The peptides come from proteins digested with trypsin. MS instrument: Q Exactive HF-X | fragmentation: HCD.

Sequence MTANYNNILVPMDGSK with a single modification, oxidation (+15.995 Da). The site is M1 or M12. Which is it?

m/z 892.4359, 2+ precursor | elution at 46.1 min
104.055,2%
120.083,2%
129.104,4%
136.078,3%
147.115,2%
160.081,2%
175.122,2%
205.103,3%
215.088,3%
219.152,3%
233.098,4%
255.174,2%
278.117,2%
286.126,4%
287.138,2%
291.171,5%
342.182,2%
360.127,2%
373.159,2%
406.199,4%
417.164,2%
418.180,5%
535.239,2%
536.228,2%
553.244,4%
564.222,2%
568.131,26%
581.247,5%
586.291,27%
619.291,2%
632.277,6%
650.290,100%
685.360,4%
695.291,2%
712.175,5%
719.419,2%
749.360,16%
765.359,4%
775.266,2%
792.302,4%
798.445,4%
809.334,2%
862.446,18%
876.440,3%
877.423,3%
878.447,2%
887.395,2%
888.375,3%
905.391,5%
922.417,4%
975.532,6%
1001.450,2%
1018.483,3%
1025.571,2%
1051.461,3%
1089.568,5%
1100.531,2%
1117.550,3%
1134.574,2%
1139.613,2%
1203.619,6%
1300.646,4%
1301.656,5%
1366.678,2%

Answer: M12 (MTANYNNILVPM[Oxidation]DGSK). The modification must be on M12, not on M1, to fit y6 at 650.290, y7 at 749.360 and y8 at 862.446.

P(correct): 0.99
Ions assigned: 147.115 = y1 | 291.171 = y3 | 406.199 = y4 | 650.290 = y6 | 749.360 = y7 | 862.446 = y8 | 975.532 = y9 | 1089.568 = y10 | 1203.619 = y11 | 1366.678 = y12 | 233.098 = b2 | 418.180 = b4 | 581.247 = b5 | 695.291 = b6 | 809.334 = b7 | 922.417 = b8 | 1134.574 = b10 | 129.104 = y1-H2O | 586.291 = y6-CH4SO | 632.277 = y6-H2O | 685.360 = y7-CH4SO | 798.445 = y8-CH4SO | 1025.571 = y10-CH4SO | 1139.613 = y11-CH4SO | 215.088 = b2-H2O | 286.126 = b3-H2O | 564.222 = b5-NH3 | 792.302 = b7-NH3 | 905.391 = b8-NH3 | 1018.483 = b9-NH3 | 1117.550 = b10-NH3 | 205.103 = a2 | 278.117 = int. NY | 287.138 = int. TAN | 342.182 = int. NNI | 360.127 = int. PM[Oxidation]D | 104.055 = imm. M | 136.078 = imm. Y